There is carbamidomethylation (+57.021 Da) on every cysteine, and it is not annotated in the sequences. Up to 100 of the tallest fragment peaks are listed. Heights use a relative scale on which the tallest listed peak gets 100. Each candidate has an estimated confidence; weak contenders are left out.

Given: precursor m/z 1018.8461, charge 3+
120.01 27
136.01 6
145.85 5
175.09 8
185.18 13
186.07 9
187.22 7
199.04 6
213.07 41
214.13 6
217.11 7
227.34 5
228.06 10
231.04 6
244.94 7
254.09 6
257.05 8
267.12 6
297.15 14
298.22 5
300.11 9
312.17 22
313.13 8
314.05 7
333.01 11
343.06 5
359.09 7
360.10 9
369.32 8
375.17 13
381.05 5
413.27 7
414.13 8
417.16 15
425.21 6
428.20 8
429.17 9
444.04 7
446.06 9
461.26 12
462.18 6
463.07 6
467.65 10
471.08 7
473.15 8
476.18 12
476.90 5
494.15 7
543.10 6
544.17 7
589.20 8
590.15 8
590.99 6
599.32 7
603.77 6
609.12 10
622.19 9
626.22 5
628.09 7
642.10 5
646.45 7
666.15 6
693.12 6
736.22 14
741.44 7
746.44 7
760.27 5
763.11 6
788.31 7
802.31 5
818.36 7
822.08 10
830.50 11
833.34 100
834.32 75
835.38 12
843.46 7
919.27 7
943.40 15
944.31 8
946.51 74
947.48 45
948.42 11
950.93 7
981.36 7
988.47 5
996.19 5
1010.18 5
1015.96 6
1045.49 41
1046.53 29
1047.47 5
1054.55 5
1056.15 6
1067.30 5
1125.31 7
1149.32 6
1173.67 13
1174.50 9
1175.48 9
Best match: VLVLSSCQGMDTEEFGQQVLPFLTSLR [99%]
Modifications: only the fixed ones
Error: -1.2 ppm
Explained intensity: 44%
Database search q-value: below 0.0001
Protein's organism: Drosophila melanogaster
Assignments: 175.09 y1; 375.17 y3; 476.18 y4; 589.20 y5; 736.22 y6; 833.34 y7; 417.16 y7(2+); 946.51 y8; 1045.49 y9; 1173.67 y10; 1056.15 y18(2+); 213.07 b2; 312.17 b3; 425.21 b4; 599.32 b6; 300.11 b6(2+); 185.18 a2; 120.01 imm. F; 947.48 y8 isotope; 1046.53 y9 isotope; 1174.50 y10 isotope

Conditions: The study covers Drosophila melanogaster and Homo sapiens. The proteins were cleaved with trypsin. The instrument was Orbitrap Fusion. Low-resolution MS/MS; allow 0.5 m/z on fragment masses.